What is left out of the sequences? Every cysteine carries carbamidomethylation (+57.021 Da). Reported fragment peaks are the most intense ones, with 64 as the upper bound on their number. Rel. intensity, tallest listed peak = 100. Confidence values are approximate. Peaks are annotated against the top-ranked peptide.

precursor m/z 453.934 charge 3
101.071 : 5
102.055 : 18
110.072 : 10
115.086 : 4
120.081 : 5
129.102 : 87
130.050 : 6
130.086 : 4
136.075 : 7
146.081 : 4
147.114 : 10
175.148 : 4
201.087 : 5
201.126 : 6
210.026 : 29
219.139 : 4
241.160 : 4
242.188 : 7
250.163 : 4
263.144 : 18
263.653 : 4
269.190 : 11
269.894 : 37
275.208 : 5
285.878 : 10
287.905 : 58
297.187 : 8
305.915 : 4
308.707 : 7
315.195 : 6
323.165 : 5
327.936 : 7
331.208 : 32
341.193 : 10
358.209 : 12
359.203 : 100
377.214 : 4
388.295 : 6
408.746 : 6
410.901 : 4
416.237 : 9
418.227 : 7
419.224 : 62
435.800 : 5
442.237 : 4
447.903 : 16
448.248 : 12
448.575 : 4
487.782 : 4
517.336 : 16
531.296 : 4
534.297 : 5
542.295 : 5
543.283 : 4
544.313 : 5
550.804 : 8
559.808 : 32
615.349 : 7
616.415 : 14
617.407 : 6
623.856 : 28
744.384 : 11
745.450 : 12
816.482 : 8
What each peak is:
y1 +K: 147.114
y2 +K: 275.208
y3 +L: 388.295
y4 +E: 517.336
y5++ +V: 308.707
y6 +E: 745.450
y7 +A: 816.482
y7++: 408.746
y9++ +GT: 487.782
y10++ +S: 531.296
y11++ +G: 559.808
y12++ +K: 623.856
y12+++: 416.237
b2 +IK: 242.188
b6: 544.313
b7 +A: 615.349
b8 +E: 744.384
y1-H2O: 129.102
y1-NH3: 130.086
y4-H2O++: 250.163
y11-H2O++: 550.804
b6-H2O++: 263.653
b11-H2O++: 534.297
imm E: 102.055
Proposed peptide: IKGSGTAEVELKK 0.99
Modifications: none
Theoretical neutral mass: 1358.7769 Da
Matched intensity: 35%
Backbone bonds with an ion: 11 of 12
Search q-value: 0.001
Protein match: Pyruvate kinase PKM (PKM, P14618)
Protein positions: 124-136
Species: Homo sapiens
Neutral mass: 1358.780 Da
Stretches of unproven order: G5-T6

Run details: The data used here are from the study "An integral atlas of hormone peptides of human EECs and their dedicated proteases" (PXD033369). Sample from Homo sapiens. Sample details: genotype: CPE knockout. Protease: none. The mass spectrometer was Orbitrap Exploris 480.